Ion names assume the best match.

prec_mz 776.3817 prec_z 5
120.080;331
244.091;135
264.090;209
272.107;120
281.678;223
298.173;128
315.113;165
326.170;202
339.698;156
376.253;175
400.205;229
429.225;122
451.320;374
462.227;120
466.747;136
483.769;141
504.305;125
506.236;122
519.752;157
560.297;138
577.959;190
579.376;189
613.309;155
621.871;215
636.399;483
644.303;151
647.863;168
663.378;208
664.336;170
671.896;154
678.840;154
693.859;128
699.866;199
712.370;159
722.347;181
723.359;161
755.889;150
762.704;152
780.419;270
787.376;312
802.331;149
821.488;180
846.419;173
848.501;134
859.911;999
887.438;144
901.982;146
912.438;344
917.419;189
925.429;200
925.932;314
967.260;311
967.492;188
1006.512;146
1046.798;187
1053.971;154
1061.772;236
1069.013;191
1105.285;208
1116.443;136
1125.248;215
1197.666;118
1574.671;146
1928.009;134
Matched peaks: 120.080 imm F, 281.678 y2-17^2, 315.113 int. PC[+57.0215]G, 376.253 b1, 451.320 y1, 504.305 b2, 579.376 y2, 636.399 y3, 678.840 b9^2, 722.347 b10^2, 787.376 b11-17^2, 859.911 b13^2, 925.429 b14^2, 925.932 b14^2+i, 1006.512 y15-17^2, 1053.971 b16^2
Peptide: [+304.2071]-AQVC[+57.0215]QQAEHSFAGMPC[+57.0215]GIMDQFISLMGQK[+304.2071] (highly likely, 90%)
Mods: a TMTpro tag on the N-terminus, carbamidomethylation on C4, carbamidomethylation on C16 and a TMTpro tag on K29 | Elemental formula: C154[13C]14H267N41[15N]4O49S5 | Precursor mass error: -0.5 ppm | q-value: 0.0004 | Source protein: Galactokinase (GALK1, P51570) | Organism: Homo sapiens | Observed mass: 3876.872 Da

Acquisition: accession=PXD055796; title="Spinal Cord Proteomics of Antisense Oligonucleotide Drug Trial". Species sampled: Homo sapiens. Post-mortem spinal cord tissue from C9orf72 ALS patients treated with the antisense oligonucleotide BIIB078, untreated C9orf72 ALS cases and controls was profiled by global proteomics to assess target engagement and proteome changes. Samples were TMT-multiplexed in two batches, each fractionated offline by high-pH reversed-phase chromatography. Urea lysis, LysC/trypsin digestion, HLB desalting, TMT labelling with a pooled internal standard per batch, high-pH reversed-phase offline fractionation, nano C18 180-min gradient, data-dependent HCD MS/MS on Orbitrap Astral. Sample conditions: run type: fraction series; material: spinal cord tissue; extract: high-pH reversed-phase peptide fraction; fraction: 28. Digestion enzyme: trypsin. The measurements used Orbitrap Astral as the mass spectrometer and HCD for fragmentation.